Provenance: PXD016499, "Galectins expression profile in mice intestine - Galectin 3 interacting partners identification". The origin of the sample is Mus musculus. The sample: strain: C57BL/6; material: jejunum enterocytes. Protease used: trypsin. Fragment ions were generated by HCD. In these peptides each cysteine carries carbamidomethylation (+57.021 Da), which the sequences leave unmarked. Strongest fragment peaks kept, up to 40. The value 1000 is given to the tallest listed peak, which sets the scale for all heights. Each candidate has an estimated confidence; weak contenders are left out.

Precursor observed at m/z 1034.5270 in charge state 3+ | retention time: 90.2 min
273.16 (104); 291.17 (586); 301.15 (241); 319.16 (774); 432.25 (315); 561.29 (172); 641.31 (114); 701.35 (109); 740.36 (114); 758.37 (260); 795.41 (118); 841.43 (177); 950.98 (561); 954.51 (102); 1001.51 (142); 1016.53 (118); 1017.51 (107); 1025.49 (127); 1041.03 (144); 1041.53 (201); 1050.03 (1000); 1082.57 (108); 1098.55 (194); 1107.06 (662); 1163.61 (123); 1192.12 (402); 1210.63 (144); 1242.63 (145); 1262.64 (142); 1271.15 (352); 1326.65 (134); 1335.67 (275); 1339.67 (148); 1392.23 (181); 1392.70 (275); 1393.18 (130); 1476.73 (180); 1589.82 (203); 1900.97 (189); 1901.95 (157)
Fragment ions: {"a2": 291.17, "b2-H2O": 301.15, "b2": 319.16, "b3": 432.25, "b4": 561.29, "y5": 641.31, "b6-H2O": 701.35, "b7-H2O": 758.37, "y13++": 795.41, "y7": 841.43, "y16++": 950.98, "y8": 954.51, "y17++": 1001.51, "y18-H2O++": 1041.03, "y18-NH3++": 1041.53, "y18++": 1050.03, "y9": 1082.57, "y19-NH3++": 1098.55, "y19++": 1107.06, "y20++": 1163.61, "y21++": 1192.12, "y10": 1210.63, "y22++": 1242.63, "y23-NH3++": 1262.64, "y23++": 1271.15, "y24-H2O++": 1326.65, "y24++": 1335.67, "y11": 1339.67, "y12": 1476.73, "y13": 1589.82, "y16": 1900.97}
Peptide call: [Acetyl]-LYLEGTGINPTPVDLHEQQLSLNQHSR - 0.85; else anything else - 0.15
Mods: acetylation on the N-terminus
Theoretical neutral mass: 3100.5578 Da
Error: +0.4 ppm
Intensity explained: 87%
Bonds covered: 18 of 26
From protein: NAD kinase 2, mitochondrial (Nadk2, Q8C5H8)
Order taken from the database: L1-Y2, P12-D14, S21-L22, N23-R27